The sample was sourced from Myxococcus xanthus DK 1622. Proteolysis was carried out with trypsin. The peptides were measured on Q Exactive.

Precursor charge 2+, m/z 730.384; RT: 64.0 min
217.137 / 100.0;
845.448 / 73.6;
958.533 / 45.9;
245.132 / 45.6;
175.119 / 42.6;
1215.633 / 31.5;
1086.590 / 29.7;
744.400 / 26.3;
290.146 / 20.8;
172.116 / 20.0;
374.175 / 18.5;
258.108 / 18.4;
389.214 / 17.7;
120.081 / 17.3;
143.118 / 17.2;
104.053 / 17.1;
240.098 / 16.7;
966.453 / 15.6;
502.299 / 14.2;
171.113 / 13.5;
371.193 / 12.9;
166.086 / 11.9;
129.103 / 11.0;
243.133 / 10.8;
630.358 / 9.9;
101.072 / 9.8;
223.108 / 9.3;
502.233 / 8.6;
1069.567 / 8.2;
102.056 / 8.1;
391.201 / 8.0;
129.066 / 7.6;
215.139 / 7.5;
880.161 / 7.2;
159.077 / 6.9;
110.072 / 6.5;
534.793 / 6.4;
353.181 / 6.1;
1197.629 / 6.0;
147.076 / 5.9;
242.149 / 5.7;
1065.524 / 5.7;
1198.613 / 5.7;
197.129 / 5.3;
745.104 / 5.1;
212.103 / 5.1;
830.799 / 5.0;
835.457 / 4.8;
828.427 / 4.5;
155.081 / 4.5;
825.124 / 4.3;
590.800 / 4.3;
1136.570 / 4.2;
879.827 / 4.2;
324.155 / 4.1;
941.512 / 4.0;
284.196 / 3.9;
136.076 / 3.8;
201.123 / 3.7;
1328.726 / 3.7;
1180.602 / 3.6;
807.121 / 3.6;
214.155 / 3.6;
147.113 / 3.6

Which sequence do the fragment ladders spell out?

Converting the precursor at m/z 730.384 (2+) to neutral mass gives 1458.753 Da.

y series (read from the C-terminus; start 19.018, water plus a proton):
y1 175.119: +156.101 = R
y2 290.146: +115.027 = D
y3 389.214: +99.068 = V
y4 502.299: +113.085 = L/I
y5 630.358: +128.059 = Q
y6 744.400: +114.042 = N
y7 845.448: +101.048 = T
y8 958.533: +113.085 = L/I
y9 1086.590: +128.057 = Q
y10 1215.633: +129.043 = E
y11 1328.726: +113.093 = L/I
From the final y ion to the full peptide (MH+): 131.03 = M

b series, reading in from the N-terminus, initial value a proton (1.007):
b2 245.132: +244.125 = a gap that could be F + P, or L/I + M
b3 374.175: +129.043 = E
b4 502.233: +128.058 = Q

It matches MLEQLTNQLVDR, which is 1458.750 Da by calculation. These steps cannot tell L from I.

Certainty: 0.99
Marked peaks: 101.07 immonium Q | 102.06 immonium E | 104.05 immonium M | 175.12 y_1 | 197.13 internal-LT-H2O | 214.16 internal-QL-CO | 215.14 internal-LT | 217.14 a_2 | 240.10 internal-EQ-H2O | 242.15 internal-QL | 243.13 internal-LE | 245.13 b_2 | 258.11 internal-EQ | 290.15 y_2 | 353.18 internal-LEQ-H2O | 371.19 internal-LEQ | 374.18 b_3 | 389.21 y_3 | 502.23 b_4 | 502.30 y_4 | 534.79 y_9-H2O(2+) | 630.36 y_5 | 744.40 y_6 | 828.43 y_7-NH3 | 845.45 y_7 | 941.51 y_8-NH3 | 958.53 y_8 | 1069.57 y_9-NH3 | 1086.59 y_9 | 1197.63 y_10-H2O | 1198.61 y_10-NH3 | 1215.63 y_10 | 1328.73 y_11